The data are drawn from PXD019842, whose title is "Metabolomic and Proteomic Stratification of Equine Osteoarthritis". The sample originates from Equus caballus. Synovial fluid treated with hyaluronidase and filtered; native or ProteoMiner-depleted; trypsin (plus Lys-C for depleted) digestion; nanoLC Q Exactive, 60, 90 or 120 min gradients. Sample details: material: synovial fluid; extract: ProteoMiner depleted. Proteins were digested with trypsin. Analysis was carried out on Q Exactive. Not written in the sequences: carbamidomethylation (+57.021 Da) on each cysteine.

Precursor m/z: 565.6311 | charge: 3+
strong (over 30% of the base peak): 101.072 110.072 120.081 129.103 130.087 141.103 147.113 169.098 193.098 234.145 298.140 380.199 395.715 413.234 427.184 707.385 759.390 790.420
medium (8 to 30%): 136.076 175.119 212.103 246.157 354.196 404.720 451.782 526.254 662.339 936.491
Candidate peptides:
#1 PAVRGPETQPAEEVSK | 90%
Calculated mass: 1693.8635 Da
Precursor mass error: +4.7 ppm
Backbone bonds with an ion: 7 of 15
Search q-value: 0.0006
Protein match: Protein 4.1 (EPB41L2, A0A3Q2LMX0)
Organism: Equus caballus
Order not shown by the fragments: P1-A2, V3-E7, A11-V14
Peak labels:
Imm-Q: 101.07
y1-H2O: 129.10
y1-NH3: 130.09
a2: 141.10
y1: 147.11
b2: 169.10
y2: 234.15
internal PAE: 298.14
b7^2: 354.20
y7^2: 380.20
b8-H2O^2: 395.72
b8^2: 404.72
internal PAEE: 427.18
internal PAEEV: 526.25
y6: 662.34
b7: 707.39
y7: 759.39
b8-H2O: 790.42
b9: 936.49